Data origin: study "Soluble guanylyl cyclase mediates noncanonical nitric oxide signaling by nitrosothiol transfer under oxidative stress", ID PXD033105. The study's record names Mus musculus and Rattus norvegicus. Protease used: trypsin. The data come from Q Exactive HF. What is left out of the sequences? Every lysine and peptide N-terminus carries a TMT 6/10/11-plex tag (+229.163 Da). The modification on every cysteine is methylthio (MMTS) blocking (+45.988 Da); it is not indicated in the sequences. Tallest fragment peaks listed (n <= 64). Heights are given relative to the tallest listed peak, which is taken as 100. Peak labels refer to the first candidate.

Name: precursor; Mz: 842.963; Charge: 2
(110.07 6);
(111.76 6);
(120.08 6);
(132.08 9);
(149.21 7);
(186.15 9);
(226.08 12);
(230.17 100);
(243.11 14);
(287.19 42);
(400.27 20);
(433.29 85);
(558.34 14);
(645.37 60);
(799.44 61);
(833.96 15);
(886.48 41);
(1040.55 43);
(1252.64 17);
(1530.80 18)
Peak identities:
230.17 → cleaved tag
433.29 → y2
799.44 → b7
645.37 → b5
1040.55 → b10
287.19 → b1
886.48 → b8
400.27 → b2
1252.64 → b12
833.96 → parent-18(2+)
558.34 → b4
Possible identities:
1. GLTGSPGSPGPDGK	0.99
Modifications: only the fixed ones
Chemical formula: C67[13C]8H123N17[15N]2O24
Calculated mass: 1683.9197 Da
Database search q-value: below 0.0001
Neutral mass: 1683.911 Da